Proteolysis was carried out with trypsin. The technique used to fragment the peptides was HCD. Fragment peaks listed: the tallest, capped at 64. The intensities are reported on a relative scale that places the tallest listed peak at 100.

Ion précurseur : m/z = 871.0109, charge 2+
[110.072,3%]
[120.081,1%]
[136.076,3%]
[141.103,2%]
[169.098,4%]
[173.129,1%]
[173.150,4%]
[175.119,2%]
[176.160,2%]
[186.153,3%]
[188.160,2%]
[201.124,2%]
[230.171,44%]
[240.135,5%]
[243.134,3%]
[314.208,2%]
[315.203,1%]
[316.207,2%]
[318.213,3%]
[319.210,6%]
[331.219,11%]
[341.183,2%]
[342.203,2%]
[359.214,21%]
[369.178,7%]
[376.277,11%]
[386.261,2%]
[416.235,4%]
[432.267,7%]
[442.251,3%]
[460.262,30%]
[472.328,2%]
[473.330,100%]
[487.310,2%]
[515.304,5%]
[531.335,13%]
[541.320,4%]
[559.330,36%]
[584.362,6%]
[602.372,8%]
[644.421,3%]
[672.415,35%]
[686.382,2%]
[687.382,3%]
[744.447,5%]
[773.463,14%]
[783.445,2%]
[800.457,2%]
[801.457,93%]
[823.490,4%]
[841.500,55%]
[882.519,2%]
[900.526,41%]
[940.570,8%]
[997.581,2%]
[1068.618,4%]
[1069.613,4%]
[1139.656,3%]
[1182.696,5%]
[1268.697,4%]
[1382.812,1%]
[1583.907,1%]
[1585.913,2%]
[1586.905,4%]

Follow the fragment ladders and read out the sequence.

The precursor at m/z 871.0109, charge 2+, has a neutral mass of 1740.007 Da.

y ladder from the C-terminus, baseline water + proton = 19.018:
y1 376.277: +357.259 = K(+229.16)
y2 473.330: +97.053 = P
y3 602.372: +129.042 = E
y5 744.447: +142.075 = maybe A + A
y6 841.500: +97.053 = P
y7 940.570: +99.070 = V
y8 1069.613: +129.043 = E
y9 1182.696: +113.083 = L/I
y11 1382.812: +200.116 = a gap (could be L/I + S, or T + V, in either order)
From: last y ion; to: whole peptide (MH+); difference: 358.20 = E with the terminal +229.16

b-ion ladder, read starting at the N-terminus, from a single proton (1.007):
b1 359.214: +358.207 = E with the terminal +229.16
b2 460.262: +101.048 = T
b3 559.330: +99.068 = V
b4 672.415: +113.085 = L/I
b5 801.457: +129.042 = E
b6 900.526: +99.069 = V
b7 997.581: +97.055 = P
b8 1068.618: +71.037 = A
b9 1139.656: +71.038 = A
b10 1268.697: +129.041 = E
From the last b ion to the whole peptide (MH+, less water): 454.31 = a gap (could be K(+229.16) + P, in either order)

The matched peptide reads [+229.1629]-ETVLEVPAAEPK[+229.1629] and has a calculated mass of 1740.007 Da. The ladders do not distinguish L from I.

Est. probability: 0.99
Assigned peaks:
473.330,y2
801.457,b5
841.500,y6
230.171,tag ion
900.526,b6
559.330,b3
672.415,b4
460.262,b2
359.214,b1
773.463,a5
531.335,a3
376.277,y1
331.219,a1
602.372,y3
940.570,y7
432.267,a2
369.178,internal PAAE
584.362,y3-18
240.135,internal PAA
1182.696,y9
744.447,y5
1069.613,y8
541.320,b3-18
169.098,internal PA
1268.697,b10
1068.618,b8
823.490,y6-18
644.421,a4
1139.656,b9
243.134,internal LE
442.251,b2-18
783.445,b5-18
141.103,internal PA-28
997.581,b7
201.124,internal TV
342.203,internal VLE
882.519,b6-18
314.208,internal TVL
173.129,internal TV-28
1382.812,y11